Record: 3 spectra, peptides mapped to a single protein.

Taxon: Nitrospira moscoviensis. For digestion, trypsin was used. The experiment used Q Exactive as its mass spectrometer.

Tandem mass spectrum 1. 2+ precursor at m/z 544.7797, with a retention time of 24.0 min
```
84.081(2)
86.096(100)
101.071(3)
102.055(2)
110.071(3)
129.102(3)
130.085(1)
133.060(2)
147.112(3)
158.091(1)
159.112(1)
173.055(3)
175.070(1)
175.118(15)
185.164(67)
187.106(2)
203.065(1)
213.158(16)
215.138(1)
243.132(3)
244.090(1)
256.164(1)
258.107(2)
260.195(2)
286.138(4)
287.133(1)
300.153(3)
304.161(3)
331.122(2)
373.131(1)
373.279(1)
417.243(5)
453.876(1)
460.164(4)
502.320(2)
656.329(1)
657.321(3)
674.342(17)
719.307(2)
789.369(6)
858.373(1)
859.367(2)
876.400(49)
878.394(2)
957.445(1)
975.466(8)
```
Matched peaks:
y1 175.118
y2 304.161
y3 417.243
y5 674.342
y6 789.369
y7 876.400
y8 975.466
b2 213.158
y1-NH3 158.091
y2-NH3 287.133
y5-H2O 656.329
y5-NH3 657.321
y7-NH3 859.367
a2 185.164
int(VS-CO) 159.112
int(SD-CO) 175.070
int(VS) 187.106
int(SD) 203.065
int(EI-CO) 215.138
int(EI) 243.132
int(DQ) 244.090
int(QE) 258.107
int(SDQ) 331.122
int(DQE) 373.131
int(SDQE) 460.164
imm L/I 86.096
imm Q 101.071
imm E 102.055
Suggested sequence: IVSDQEIER
Estimated probability: 0.99

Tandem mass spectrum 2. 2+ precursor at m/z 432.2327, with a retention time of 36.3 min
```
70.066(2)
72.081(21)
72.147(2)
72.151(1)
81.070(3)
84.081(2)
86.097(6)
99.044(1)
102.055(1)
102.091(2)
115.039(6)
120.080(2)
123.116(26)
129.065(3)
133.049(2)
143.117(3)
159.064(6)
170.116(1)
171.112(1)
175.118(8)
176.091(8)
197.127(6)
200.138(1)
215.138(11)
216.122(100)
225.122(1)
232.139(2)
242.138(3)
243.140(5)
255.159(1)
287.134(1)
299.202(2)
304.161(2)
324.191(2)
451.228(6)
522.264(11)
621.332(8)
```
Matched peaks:
y1 175.118
y2 304.161
y3 451.228
y4 522.264
y5 621.332
y2-NH3 287.134
b2-H2O 225.122
b3-H2O 324.191
a1 102.055
a2 215.138
imm V 72.081
imm L/I 86.097
imm F 120.080
Suggested sequence: EIVAFER
Estimated probability: 0.99

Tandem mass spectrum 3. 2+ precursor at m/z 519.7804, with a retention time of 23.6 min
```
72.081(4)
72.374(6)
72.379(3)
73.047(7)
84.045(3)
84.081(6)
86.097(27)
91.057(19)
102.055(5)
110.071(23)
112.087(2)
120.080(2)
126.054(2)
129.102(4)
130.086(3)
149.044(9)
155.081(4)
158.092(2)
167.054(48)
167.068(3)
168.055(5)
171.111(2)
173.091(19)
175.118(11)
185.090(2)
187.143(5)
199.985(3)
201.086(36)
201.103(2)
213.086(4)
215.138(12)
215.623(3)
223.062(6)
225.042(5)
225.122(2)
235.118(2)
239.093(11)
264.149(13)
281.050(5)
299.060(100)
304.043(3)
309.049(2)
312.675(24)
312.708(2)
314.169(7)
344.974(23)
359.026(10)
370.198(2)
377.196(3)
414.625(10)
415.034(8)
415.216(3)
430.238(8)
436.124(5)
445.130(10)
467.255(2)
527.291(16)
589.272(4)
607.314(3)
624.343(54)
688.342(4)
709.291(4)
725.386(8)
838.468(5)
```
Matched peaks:
y1 175.118
y4 430.238
y5 527.291
y5^2 264.149
y6 624.343
y6^2 312.675
y7 725.386
y8 838.468
b2 201.086
b3 314.169
b4 415.216
y1-NH3 158.092
y6-NH3 607.314
a2 173.091
imm E-H2O 84.045
imm L/I 86.097
imm E 102.055
imm R-NH3 112.087
Suggested sequence: AELTPPPGTR
Estimated probability: 0.99

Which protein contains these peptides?
Pup deamidase/depupylase (dop, A0A0K2GGI6).

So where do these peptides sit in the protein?
EIVAFER (113-119), IVSDQEIER (415-423), AELTPPPGTR (424-433).

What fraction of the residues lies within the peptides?
5% of the protein: 26 of 500 residues.